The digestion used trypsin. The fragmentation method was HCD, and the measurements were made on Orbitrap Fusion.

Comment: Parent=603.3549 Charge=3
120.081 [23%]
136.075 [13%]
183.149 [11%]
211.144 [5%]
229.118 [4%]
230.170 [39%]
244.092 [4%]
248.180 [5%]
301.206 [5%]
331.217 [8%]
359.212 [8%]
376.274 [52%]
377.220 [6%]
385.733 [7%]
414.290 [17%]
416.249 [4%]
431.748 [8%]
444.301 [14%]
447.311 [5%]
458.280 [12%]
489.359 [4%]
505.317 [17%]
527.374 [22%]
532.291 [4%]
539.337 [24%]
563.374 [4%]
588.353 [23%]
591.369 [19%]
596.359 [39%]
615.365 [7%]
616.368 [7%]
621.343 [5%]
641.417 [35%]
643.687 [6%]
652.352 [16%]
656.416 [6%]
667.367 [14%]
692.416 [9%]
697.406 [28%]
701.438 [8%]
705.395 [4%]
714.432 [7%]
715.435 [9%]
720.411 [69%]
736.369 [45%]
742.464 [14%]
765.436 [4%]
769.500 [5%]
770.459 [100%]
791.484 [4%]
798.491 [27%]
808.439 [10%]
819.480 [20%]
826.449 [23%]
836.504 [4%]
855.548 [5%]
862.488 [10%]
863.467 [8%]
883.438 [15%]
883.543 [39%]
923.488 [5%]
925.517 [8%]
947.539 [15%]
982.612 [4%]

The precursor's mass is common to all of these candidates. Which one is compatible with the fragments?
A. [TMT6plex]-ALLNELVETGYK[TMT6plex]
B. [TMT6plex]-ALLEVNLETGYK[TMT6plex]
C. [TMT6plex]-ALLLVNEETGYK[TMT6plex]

A
Ion types: b and y; matched: 13 for A, 10 for B and 9 for C.

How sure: 99%
Identified fragments: 770.459 = b5, 376.274 = y1, 596.359 = y3, 883.543 = b6, 230.170 = whole tag, 641.417 = b4, 697.406 = y4, 539.337 = y2, 826.449 = y5, 527.374 = b3, 414.290 = b2, 742.464 = a5, 136.075 = imm Y, 808.439 = y5-H2O, 925.517 = y6, 855.548 = a6, 301.206 = b1, 229.118 = internal VE, 982.612 = b7, 244.092 = internal NE